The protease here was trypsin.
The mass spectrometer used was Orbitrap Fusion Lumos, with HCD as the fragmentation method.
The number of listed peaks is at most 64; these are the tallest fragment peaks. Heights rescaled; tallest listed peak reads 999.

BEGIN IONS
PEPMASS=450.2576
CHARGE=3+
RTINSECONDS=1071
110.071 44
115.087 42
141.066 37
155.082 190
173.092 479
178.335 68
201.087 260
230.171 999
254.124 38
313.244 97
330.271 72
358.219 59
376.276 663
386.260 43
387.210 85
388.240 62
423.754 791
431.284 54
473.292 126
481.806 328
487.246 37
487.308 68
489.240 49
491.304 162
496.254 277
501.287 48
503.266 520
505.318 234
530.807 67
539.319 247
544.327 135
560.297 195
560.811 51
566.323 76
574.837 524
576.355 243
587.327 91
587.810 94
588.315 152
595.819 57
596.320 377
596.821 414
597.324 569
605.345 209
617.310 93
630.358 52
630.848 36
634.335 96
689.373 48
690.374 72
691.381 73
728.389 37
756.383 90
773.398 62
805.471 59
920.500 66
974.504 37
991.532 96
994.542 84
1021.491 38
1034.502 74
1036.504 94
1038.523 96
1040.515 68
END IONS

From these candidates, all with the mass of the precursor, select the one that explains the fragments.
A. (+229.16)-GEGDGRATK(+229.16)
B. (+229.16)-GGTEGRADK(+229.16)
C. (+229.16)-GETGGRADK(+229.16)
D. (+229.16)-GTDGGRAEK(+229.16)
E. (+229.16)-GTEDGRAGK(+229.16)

Select D ((+229.16)-GTDGGRAEK(+229.16)). Totals of matched b and y ions: 2 for A, 4 for B, 4 for C, 9 for D and 3 for E.

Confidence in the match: 99%
Peak labels: [(376.28, "y1"), (505.32, "y2"), (576.36, "y3"), (423.75, "y6 2+"), (388.24, "b2"), (503.27, "b3"), (617.31, "b5"), (387.21, "b6 2+"), (487.25, "b8 2+"), (487.31, "y2-H2O"), (358.22, "y4-NH3 2+"), (756.38, "b6-NH3"), (230.17, "cleaved tag")]